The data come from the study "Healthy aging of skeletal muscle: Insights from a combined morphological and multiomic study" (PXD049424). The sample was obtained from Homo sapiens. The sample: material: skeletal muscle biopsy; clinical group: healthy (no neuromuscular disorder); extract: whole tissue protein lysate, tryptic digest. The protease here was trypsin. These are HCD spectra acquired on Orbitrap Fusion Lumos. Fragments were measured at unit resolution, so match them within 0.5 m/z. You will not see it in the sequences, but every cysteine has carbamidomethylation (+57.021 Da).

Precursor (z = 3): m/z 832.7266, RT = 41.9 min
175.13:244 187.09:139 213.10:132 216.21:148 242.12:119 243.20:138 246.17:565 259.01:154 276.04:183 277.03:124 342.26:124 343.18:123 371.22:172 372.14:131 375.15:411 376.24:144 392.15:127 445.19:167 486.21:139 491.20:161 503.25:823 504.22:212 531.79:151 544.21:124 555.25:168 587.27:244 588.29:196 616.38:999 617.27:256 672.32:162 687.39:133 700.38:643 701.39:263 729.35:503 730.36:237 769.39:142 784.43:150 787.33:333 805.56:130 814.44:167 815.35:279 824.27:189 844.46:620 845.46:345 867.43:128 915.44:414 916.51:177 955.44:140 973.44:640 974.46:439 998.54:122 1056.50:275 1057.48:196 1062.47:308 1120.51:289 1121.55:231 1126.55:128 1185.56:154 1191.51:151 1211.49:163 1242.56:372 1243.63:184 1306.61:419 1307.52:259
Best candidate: KLETDISQM[Oxidation]QGEM[Oxidation]EDILQEAR
Certainty: 99%
Modifications: oxidation on M9 and oxidation on M13
Cleavages seen: 17 of 20
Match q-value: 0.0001
Protein's organism: Homo sapiens
Measured neutral mass: 2495.158 Da
Order taken from the database: K1-L2, T4-D5, G11-E12
Peak labels: 175.13: y1, 242.12: b2, 246.17: y2, 371.22: b3, 375.15: y3, 376.24: y3 13C, 486.21: y4-NH3, 503.25: y4, 504.22: y4 13C, 531.79: b9++, 587.27: b5, 616.38: y5, 617.27: y5 13C, 700.38: b6, 701.39: b6 13C, 729.35: y6, 730.36: y6 13C, 769.39: b7-H2O, 787.33: b7, 844.46: y7, 845.46: y7 13C, 915.44: b8, 916.51: b8 13C, 955.44: y16++ or y8-H2O, 973.44: y8, 974.46: y8 13C, 1062.47: b9, 1120.51: y9, 1121.55: y9 13C, 1306.61: y11, 1307.52: y11 13C